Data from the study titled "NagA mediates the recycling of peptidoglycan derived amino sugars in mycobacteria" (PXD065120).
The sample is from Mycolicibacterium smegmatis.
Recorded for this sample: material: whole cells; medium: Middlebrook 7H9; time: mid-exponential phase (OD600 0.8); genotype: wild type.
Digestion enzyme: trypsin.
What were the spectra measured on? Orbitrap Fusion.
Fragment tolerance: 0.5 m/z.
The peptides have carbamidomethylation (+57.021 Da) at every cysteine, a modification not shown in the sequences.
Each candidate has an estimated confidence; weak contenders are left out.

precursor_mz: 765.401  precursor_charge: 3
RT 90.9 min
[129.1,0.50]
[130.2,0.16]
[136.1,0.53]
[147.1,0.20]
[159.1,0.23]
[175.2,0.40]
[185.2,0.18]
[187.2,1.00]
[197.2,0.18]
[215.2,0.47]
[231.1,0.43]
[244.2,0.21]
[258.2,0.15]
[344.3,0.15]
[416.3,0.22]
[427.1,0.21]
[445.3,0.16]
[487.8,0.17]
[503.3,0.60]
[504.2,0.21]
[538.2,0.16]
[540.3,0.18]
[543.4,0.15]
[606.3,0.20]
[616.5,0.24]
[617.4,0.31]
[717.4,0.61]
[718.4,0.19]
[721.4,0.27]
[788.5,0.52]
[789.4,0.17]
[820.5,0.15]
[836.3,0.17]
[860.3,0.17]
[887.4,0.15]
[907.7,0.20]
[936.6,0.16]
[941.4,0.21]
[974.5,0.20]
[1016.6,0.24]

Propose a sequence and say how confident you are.
1. TLTEIYKDGEQDLATLSVAAR (firm)

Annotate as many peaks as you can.
175.2 -> y1; 416.3 -> y4; 503.3 -> y5; 616.5 -> y6; 717.4 -> y7; 788.5 -> y8; 1016.6 -> y10; 617.4 -> y17 3+; 215.2 -> b2; 445.3 -> b4; 721.4 -> b6; 197.2 -> b2-H2O; 540.3 -> b5-H2O; 187.2 -> a2; 136.1 -> Y immonium; 504.2 -> y5 isotope; 718.4 -> y7 isotope

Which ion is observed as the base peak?
m/z 187.2 represents a2, namely the first 2 residues (TL), charge 1+, minus CO.

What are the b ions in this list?
b2, b4 and b6.